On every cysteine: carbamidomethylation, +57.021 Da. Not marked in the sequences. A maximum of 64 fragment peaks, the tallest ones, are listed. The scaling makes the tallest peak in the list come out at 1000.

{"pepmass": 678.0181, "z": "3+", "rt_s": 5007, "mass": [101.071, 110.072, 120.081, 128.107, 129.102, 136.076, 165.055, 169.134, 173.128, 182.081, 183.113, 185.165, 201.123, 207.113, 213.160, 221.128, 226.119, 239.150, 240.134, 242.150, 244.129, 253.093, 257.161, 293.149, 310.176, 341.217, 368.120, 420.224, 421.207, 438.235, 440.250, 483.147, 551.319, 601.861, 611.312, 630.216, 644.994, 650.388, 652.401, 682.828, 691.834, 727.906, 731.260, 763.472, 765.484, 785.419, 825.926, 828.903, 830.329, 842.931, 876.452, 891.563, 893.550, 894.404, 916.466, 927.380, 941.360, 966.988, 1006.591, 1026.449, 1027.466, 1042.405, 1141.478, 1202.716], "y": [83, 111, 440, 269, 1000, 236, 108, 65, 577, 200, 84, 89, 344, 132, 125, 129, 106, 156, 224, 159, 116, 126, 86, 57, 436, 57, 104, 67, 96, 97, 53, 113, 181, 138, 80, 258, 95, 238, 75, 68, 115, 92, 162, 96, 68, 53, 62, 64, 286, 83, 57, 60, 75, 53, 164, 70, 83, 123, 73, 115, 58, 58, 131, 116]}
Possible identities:
1. VTFDDHDPVDKIVLQKY	0.99
Modifications: none
Formula: C93H142N22O29
Matched intensity: 66%
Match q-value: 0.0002
Source protein: Heterogeneous nuclear ribonucleoproteins A2/B1 (HNRNPA2B1, P22626)
Position in protein: 158-174
Taxon: Homo sapiens
Neutral mass: 2031.032 Da
Order not fixed by the main ion series: H6-D7
Annotated peaks: 101.071 is imm. Q | 110.072 is imm. H | 120.081 is imm. F | 136.076 is imm. Y | 173.128 is a2 | 182.081 is y1 | 183.113 is b2-H2O | 185.165 is internal-IV-CO | 201.123 is b2 | 213.160 is internal-IV | 242.150 is internal-LQ | 244.129 is internal-DK | 253.093 is internal-DH | 257.161 is internal-QK | 293.149 is y2-NH3 | 310.176 is y2 | 341.217 is internal-VLQ | 368.120 is internal-DDH | 420.224 is y3-H2O | 421.207 is y3-NH3 | 438.235 is y3 | 440.250 is internal-PVDK | 483.147 is internal-DDHD | 551.319 is y4 | 601.861 is y10++ | 611.312 is y15+++ | 644.994 is y16+++ | 650.388 is y5 | 652.401 is internal-PVDKIV | 682.828 is b12-H2O++ | 691.834 is b12++ | 727.906 is y12++ | 763.472 is y6 | 785.419 is y13++ | 830.329 is b7 | 842.931 is y14++ | 891.563 is y7 | 916.466 is y15++ | 927.380 is b8 | 966.988 is y16++ | 1006.591 is y8 | 1026.449 is b9 | 1141.478 is b10 | 1202.716 is y10

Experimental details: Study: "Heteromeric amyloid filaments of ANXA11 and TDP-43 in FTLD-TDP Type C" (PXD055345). Taxon: Homo sapiens. Sample conditions: material: prefrontal cortex, sarkosyl-insoluble filament extract; clinical group: FTLD-TDP type C; extract: sarkosyl-insoluble, chymotrypsin digest; fraction: 3. Proteins were digested with chymotrypsin. Fragmentation: HCD; instrument: Q Exactive Plus.